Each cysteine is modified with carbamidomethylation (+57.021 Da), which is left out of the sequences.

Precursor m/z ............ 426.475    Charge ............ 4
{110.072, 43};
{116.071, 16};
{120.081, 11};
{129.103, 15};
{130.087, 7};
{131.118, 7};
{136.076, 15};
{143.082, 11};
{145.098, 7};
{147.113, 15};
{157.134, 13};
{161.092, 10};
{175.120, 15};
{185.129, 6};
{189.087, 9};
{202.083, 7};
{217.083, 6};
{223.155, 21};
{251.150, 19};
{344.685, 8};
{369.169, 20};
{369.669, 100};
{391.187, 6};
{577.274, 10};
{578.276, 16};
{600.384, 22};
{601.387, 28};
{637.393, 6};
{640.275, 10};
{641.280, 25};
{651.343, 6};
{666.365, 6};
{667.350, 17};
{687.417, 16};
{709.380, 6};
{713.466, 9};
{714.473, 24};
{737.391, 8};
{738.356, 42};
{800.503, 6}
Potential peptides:
- STPSTYEHISSLRPK: 90%
Chemical formula: C74H119N21O25 | Bond coverage: 6 of 14 | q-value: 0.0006 | Observed mass: 1701.871 Da | Specificity: one end was not made by the enzyme | Order not fixed by the main ion series: S1-T2, S4-H8, S11-P14
Assigned peaks: 110.072 immonium H | 129.103 y1-H2O | 130.087 y1-NH3 | 136.076 immonium Y | 147.113 y1 | 161.092 a2 | 189.087 b2 | 600.384 y5 | 687.417 y6 | 709.380 y12 2+ | 800.503 y7

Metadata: Digestion enzyme: trypsin. Fragmented using HCD.